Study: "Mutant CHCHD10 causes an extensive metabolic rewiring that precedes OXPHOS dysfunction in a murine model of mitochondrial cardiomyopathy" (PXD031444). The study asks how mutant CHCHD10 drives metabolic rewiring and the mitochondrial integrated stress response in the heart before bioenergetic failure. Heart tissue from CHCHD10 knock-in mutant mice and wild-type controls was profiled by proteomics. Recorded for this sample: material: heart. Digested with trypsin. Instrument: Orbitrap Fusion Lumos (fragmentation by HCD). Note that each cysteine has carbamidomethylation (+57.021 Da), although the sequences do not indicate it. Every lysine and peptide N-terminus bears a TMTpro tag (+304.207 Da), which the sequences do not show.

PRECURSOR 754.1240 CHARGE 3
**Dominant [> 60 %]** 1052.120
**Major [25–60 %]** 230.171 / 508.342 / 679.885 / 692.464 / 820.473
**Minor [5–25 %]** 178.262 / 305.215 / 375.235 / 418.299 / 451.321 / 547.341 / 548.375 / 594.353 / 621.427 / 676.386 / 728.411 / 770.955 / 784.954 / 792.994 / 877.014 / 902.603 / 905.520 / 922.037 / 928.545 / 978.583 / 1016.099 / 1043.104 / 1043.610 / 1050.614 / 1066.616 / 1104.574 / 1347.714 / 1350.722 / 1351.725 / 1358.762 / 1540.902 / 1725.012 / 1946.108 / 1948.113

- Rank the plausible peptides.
  - IEEIRLEGNPIALGK 0.99

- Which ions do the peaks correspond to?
  305.215: tag ion
418.299: b1+
451.321: y1+
508.342: y2+
547.341: b2+
594.353: b7++
621.427: y3+
676.386: b3+
679.885: b9++
692.464: y4+
728.411: b10++
784.954: b11++
792.994: y12++
820.473: b12++
877.014: b13++
902.603: y6+
905.520: b14++
922.037: y14++
928.545: b5-NH3+
1358.762: b9+

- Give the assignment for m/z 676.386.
  m/z 676.386 is labelled b3+, which refers to the first 3 residues (IEE), charge 1+.

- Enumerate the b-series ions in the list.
  b1, b2, b3, b7, b9, b10, b11, b12, b13 and b14.

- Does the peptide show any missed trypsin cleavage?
  After R5; 1 in total.